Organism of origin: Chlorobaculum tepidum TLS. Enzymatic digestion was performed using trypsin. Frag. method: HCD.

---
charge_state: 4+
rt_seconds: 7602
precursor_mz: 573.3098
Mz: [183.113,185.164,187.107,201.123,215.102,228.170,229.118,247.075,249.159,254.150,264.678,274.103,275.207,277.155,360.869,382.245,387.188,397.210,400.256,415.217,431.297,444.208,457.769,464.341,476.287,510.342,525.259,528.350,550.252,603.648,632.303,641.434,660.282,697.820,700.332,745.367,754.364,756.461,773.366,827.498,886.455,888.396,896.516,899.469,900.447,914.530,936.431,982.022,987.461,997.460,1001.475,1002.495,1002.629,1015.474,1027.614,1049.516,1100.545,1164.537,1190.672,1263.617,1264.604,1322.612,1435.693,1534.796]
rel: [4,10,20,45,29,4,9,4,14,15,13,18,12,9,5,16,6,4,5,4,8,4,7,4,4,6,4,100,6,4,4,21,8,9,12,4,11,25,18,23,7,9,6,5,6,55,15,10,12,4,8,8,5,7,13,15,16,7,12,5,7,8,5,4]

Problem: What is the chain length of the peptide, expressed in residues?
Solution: Its length is 21 residues.

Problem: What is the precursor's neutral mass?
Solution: 2289.210 Da, the result of (m/z minus 1.00728) times 4.

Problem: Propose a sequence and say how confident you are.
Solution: VDISEDEKAIYLSADIPGVKK
Confidence: 0.99

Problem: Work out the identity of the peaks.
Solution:
- int IS-H2O, 183.11
- a2, 187.11
- int IS, 201.12
- b2, 215.10
- int VK, 228.17
- int DI, 229.12
- int IY-CO, 249.16
- int PGV, 254.15
- y5^2, 264.68
- int SAD, 274.10
- y2, 275.21
- int IY, 277.16
- int PGVK, 382.25
- int LSAD, 387.19
- b4-H2O, 397.21
- b4, 415.22
- y4, 431.30
- int DEKA, 444.21
- y9^2, 457.77
- int KAIY, 476.29
- y5, 528.35
- b11^2, 632.30
- y6, 641.43
- y7, 756.46
- y8, 827.50
- y9-H2O, 896.52
- y9, 914.53
- y18^2, 982.02
- b9, 987.46
- y10, 1027.61
- b10, 1100.55
- y11, 1190.67
- b11, 1263.62

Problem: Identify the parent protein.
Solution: Heat shock protein, Hsp20 family (CT1970, Q8KB28), residues 39 to 59.

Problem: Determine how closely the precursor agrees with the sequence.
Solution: Calculation gives m/z 573.3099, hence an error of -0.1 ppm.

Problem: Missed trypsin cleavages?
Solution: Missed after K8 and K20; count 2.

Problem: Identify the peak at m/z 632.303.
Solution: m/z 632.303 = b11^2; the first 11 residues (VDISEDEKAIY), charge 2+.